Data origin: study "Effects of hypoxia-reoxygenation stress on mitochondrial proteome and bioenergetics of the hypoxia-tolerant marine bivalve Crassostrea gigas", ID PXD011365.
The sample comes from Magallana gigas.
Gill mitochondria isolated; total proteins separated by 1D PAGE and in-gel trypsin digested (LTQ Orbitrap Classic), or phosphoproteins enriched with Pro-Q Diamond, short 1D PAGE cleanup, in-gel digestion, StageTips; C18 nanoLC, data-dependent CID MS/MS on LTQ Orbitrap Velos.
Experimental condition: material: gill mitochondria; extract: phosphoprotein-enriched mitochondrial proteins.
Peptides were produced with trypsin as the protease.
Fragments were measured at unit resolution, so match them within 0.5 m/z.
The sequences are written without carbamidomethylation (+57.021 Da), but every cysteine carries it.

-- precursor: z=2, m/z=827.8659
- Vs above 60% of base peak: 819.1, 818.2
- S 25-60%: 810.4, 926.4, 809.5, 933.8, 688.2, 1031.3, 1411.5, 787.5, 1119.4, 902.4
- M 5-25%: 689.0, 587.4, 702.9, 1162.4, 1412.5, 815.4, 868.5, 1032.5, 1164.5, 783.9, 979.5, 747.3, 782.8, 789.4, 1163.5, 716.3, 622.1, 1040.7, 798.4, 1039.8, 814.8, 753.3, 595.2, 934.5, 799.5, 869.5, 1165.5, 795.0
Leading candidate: SYLEMEDAENTQPK
Certainty: 99%
Modified residues: none; Theoretical neutral mass: 1653.7192 Da; Intensity explained: 44%; Cleavages seen: 8 of 13
Annotated peaks: y5 = 587.4, y12²⁺ = 702.9, y6 = 716.3, b6 = 753.3, y7 = 787.5, prec-H2O²⁺ = 819.1, b7 = 868.5, b7 13C = 869.5, y8 = 902.4, y9 = 1031.3, y9 13C = 1032.5, y10 = 1162.4, y10 13C = 1163.5, b10-H2O = 1164.5, b10-H2O 13C = 1165.5, b12 = 1411.5, b12 13C = 1412.5